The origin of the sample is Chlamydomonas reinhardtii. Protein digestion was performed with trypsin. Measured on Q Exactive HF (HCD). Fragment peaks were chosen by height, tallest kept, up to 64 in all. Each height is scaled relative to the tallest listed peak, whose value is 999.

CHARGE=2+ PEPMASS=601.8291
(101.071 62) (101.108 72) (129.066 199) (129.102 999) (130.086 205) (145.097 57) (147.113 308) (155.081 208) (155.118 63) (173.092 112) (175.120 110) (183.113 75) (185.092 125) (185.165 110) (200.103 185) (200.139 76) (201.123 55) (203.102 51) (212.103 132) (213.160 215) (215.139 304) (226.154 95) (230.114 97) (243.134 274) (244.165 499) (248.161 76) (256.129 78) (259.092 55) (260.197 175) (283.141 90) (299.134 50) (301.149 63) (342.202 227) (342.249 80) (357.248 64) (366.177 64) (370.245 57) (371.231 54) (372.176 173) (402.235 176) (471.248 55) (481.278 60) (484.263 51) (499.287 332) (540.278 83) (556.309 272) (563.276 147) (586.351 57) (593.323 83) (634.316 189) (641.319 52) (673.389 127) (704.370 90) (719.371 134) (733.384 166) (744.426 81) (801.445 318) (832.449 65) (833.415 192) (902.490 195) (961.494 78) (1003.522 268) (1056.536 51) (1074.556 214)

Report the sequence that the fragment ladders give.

The precursor is at m/z 601.8291, its charge is 2+, and its neutral mass is 1201.644 Da.

Stepping through the y ions from the C-terminus, beginning from water plus a proton (19.018):
y1 147.113: +128.095 = K
y2 248.161: +101.048 = T
y4 402.235: +154.074 = perhaps G + P (order unknown)
y5 499.287: +97.052 = P
y6 556.309: +57.022 = G
y7 719.371: +163.062 = Y
y8 833.415: +114.044 = N
y10 1003.522: +170.107 = perhaps A + V, or G + L/I (order unknown)
y11 1074.556: +71.034 = A
Step from the last y ion to MH+: 128.09 = K

From a start of one proton (1.007), the b ions read from the N-terminal end:
b2 200.139: +199.132 = perhaps A + K (order unknown)
b4 370.245: +170.106 = perhaps A + V, or G + L/I (order unknown)
b(n) 704.370: +334.125 = an open gap

Partial sequence: KA(170.106 Da)NYGP(154.074 Da)TK.

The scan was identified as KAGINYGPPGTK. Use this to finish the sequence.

170.106: GI, 170.106 by calculation
154.074: PG, 154.074 by calculation
Total: 1201.646 Da calculated, 1201.644 Da from the precursor.

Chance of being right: 99%
Ion assignments: 101.108 (a1+) | 129.102 (y1-H2O+) | 130.086 (y1-NH3+) | 147.113 (y1+) | 183.113 (b2-NH3+) | 200.139 (b2+) | 248.161 (y2+) | 256.129 (int(PGT)) | 342.249 (a4+) | 370.245 (b4+) | 402.235 (y4+) | 481.278 (y5-H2O+) | 499.287 (y5+) | 556.309 (y6+) | 704.370 (b7+) | 719.371 (y7+) | 833.415 (y8+) | 1003.522 (y10+) | 1074.556 (y11+)
Apparently also in the isolation window: AGATTGASGTALPK (2+, m/z 601.82): 129.066 (b2+) | 200.103 (b3+) | 244.165 (y2+) | 301.149 (b4+) | 357.248 (y3+) | 586.351 (y6+) | 673.389 (y7+) | 744.426 (y8+) | 801.445 (y9+) | 902.490 (y10+) | 1056.536 (b13+)